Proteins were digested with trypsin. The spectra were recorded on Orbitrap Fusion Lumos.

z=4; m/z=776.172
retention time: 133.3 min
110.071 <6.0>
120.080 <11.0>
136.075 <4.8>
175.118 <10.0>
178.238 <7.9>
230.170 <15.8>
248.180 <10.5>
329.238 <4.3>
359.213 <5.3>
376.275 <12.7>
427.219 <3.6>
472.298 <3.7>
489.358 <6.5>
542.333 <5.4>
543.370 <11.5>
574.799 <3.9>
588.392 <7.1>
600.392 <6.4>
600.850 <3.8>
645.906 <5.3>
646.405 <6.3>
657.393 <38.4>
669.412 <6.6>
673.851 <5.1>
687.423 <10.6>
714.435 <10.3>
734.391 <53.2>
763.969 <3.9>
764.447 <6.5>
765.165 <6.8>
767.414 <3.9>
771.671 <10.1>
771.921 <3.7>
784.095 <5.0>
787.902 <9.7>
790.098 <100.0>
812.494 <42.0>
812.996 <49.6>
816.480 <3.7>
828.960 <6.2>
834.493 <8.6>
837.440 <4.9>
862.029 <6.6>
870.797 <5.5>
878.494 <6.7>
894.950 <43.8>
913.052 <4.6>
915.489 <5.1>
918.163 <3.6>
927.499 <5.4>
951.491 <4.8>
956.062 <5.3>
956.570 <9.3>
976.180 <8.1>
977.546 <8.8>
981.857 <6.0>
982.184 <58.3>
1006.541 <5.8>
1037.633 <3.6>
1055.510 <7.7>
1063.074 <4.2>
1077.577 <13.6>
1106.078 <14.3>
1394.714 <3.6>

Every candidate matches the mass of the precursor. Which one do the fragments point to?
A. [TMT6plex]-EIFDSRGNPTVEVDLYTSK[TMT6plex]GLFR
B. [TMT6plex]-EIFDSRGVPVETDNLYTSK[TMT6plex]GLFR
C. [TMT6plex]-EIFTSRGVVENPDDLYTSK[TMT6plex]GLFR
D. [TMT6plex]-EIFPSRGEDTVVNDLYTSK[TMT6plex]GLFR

Chosen: A ([TMT6plex]-EIFDSRGNPTVEVDLYTSK[TMT6plex]GLFR).

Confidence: 99%
Fragment ions:
m/z 120.08: immonium F
m/z 136.08: immonium Y
m/z 175.12: y1
m/z 230.17: tag ion
m/z 359.21: b1
m/z 427.22: int. PTVE
m/z 472.30: b2
m/z 574.80: b8²⁺
m/z 600.85: y8²⁺
m/z 657.39: y9²⁺
m/z 673.85: b10²⁺
m/z 734.39: b4
m/z 764.45: y11²⁺
m/z 771.67: prec-H2O⁴⁺
m/z 771.92: prec-NH3⁴⁺
m/z 787.90: b12²⁺
m/z 790.10: y19³⁺
m/z 828.96: y12²⁺
m/z 837.44: b13²⁺
m/z 870.80: b19³⁺
m/z 878.49: y13²⁺
m/z 894.95: b14²⁺
m/z 927.50: b21³⁺
m/z 951.49: b15²⁺
m/z 977.55: y15²⁺
m/z 1037.63: y7
m/z 1063.07: y17²⁺